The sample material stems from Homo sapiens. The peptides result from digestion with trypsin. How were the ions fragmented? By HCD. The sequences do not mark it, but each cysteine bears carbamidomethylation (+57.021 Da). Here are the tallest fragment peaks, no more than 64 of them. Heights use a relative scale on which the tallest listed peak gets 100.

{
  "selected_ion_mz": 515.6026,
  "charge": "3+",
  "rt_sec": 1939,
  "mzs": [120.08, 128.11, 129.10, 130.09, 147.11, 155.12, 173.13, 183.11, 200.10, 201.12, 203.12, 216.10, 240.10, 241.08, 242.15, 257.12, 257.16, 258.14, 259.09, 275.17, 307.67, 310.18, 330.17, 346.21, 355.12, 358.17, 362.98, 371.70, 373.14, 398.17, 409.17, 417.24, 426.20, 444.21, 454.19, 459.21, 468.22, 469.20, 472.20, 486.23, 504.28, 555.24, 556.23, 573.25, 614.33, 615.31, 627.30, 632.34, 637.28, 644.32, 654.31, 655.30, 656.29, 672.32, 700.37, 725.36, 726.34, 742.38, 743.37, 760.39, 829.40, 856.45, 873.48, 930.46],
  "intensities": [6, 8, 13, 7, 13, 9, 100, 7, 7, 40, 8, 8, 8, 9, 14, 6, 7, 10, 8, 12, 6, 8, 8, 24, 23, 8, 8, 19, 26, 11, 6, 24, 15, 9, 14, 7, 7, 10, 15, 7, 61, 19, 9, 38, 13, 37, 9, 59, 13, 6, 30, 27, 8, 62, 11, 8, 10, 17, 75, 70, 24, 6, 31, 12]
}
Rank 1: TVEQ(+0.98)NVLQQSAAQK, probability 65%; else TVEQN(+0.98)VLQQSAAQK, probability 35%
Source protein: Ubiquitin carboxyl-terminal hydrolase 25 (USP25, Q9UHP3) | Location: 2-15 | Observed mass: 1543.786 Da
What each peak is (first sequence):
a2: 173.13
y7-NH3: 743.37
y7: 760.39
b6: 672.32
y5: 504.28
y6: 632.34
b2: 201.12
b5: 573.25
y6-NH3: 615.31
y8: 873.48
b6-H2O: 654.31
b6-NH3: 655.30
internal-EQ(+0.98)N: 373.14
y4: 417.24
y3: 346.21
internal-EQ(+0.98)N-H2O: 355.12
y7-H2O 2+: 371.70
b5-H2O: 555.24
y7-H2O: 742.38
internal-VEQ(+0.98)N: 472.20
internal-LQ: 242.15
y6-H2O: 614.33
y1: 147.11
y1-H2O: 129.10
y2: 275.17
y2-NH3: 258.14
internal-EQ(+0.98)-H2O: 241.08
internal-EQ(+0.98): 259.09
internal-QSAA: 358.17
b3: 330.17
internal-QS: 216.10
b2-H2O: 183.11
y2-H2O: 257.16
b4: 459.21
y1-NH3: 130.09
internal-AQ: 200.10
y8-NH3: 856.45
internal-QQ: 257.12
y6-H2O 2+: 307.67
a6: 644.32